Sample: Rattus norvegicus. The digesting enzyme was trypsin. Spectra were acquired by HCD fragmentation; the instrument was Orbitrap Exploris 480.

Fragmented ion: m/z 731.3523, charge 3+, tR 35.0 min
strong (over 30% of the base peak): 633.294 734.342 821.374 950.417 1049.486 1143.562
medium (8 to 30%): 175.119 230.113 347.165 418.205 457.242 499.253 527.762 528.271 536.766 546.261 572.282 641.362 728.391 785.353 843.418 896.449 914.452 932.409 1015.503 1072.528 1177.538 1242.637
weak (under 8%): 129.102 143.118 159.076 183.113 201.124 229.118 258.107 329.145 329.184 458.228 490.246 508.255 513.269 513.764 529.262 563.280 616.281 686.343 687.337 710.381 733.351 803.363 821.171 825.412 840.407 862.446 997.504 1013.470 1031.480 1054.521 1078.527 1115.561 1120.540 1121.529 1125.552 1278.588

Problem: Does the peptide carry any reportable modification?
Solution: Yes, record deamidation on N9.

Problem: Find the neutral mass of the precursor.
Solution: 2191.035 Da, which is the difference m/z − 1.00728 multiplied by 3.

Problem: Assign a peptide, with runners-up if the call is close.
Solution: KAEGAALSN[+0.9840]ATGAVESTSQAGDR, 0.99

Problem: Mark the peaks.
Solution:
y1: 175.12
y3: 347.17
y4: 418.21
y5: 546.26
y6: 633.29
y7: 734.34
y8: 821.37
y9: 950.42
y10: 1049.49
y12: 1177.54
y13: 1278.59
b3: 329.18
b5: 457.24
b6: 528.27
b7: 641.36
b8: 728.39
b9: 843.42
b10: 914.45
b11: 1015.50
b11(2+): 508.26
b12: 1072.53
b12(2+): 536.77
b13: 1143.56
b13(2+): 572.28
b14: 1242.64
b15(2+): 686.34
y8-H2O: 803.36
y9-H2O: 932.41
y10-H2O: 1031.48
b2-NH3: 183.11
b8-H2O: 710.38
b9-H2O: 825.41
b10-H2O: 896.45
b11-H2O: 997.50
b11-H2O(2+): 499.25
b12-H2O: 1054.52
b12-H2O(2+): 527.76
b13-H2O: 1125.55
b13-H2O(2+): 563.28
a13: 1115.56
int TG: 159.08
int LS: 201.12
int VE: 229.12
int ATG: 230.11
int AEG: 258.11
int AEGA: 329.15